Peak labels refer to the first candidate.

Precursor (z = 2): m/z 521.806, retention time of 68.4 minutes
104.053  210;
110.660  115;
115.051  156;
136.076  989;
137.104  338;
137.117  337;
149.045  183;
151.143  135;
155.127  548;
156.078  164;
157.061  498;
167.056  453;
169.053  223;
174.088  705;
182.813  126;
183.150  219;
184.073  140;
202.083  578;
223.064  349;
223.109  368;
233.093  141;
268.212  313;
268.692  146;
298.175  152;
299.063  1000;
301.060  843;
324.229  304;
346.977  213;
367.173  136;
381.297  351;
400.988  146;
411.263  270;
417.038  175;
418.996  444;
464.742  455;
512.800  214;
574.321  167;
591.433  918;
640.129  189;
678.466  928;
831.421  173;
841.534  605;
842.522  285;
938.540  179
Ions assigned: 155.127 = y1 +K(+8); 268.212 = y2 +L; 381.297 = y3 +L; 591.433 = y5 +PL; 678.466 = y6 +S; 841.534 = y7 +Y; 202.083 = b2 +NS; 137.117 = y1-H2O; 184.073 = b2-H2O; 174.088 = a2; 512.800 = prec-H2O++; 298.175 = internal-SPL; 324.229 = internal-PLL; 411.263 = internal-SPLL; 136.076 = imm Y
Call: NSYSPLLLK(+8) (0.99)
PTMs: a heavy SILAC label on K9
Theoretical neutral mass: 1041.5950 Da
Intensity explained: 47%
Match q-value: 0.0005
Protein: NPC intracellular cholesterol transporter 1 (NPC1, O15118)
Protein positions: 823-831
Organism: Homo sapiens
Neutral mass: 1041.597 Da
Stretches of unproven order: N1-S2, P5-L6

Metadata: The sample analysed here came from Homo sapiens. Recorded for this sample: strain: MKN-74; material: cells; health: stomach cancer; fraction: fraction 7. Peptides were generated by digestion with trypsin. The peptide ions were fragmented by HCD; the mass spectrometer was Q Exactive.